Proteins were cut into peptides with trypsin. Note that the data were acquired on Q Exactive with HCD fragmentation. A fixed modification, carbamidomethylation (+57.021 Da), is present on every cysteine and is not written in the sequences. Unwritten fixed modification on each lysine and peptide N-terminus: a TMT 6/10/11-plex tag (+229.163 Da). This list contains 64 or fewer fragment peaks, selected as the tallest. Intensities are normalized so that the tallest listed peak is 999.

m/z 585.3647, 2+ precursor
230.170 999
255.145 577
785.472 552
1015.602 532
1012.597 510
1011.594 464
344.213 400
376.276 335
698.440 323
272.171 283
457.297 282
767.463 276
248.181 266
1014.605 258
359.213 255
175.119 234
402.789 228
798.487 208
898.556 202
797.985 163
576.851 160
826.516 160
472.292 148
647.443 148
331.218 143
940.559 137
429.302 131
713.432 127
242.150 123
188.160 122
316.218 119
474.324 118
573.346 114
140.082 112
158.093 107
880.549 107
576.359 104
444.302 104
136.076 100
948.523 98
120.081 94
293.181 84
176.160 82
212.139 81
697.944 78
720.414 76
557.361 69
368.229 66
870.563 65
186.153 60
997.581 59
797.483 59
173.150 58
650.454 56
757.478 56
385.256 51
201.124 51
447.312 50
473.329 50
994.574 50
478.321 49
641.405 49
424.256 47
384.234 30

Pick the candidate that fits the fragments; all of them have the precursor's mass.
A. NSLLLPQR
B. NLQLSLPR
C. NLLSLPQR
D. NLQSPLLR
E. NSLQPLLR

The answer is B, NLQLSLPR.

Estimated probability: 0.99
Ions assigned:
  230.170 cleaved tag
  255.145 y2-NH3
  785.472 b5
  344.213 b1
  698.440 b4
  272.171 y2
  457.297 b2
  767.463 b5-H2O
  175.119 y1
  898.556 b6
  576.851 parent-NH3++
  826.516 y7
  472.292 y4
  429.302 a2
  713.432 y6
  316.218 a1
  158.093 y1-NH3
  880.549 b6-H2O
  576.359 parent-H2O++
  557.361 a3
  368.229 y3-NH3
  870.563 a6
  757.478 a5
  385.256 y3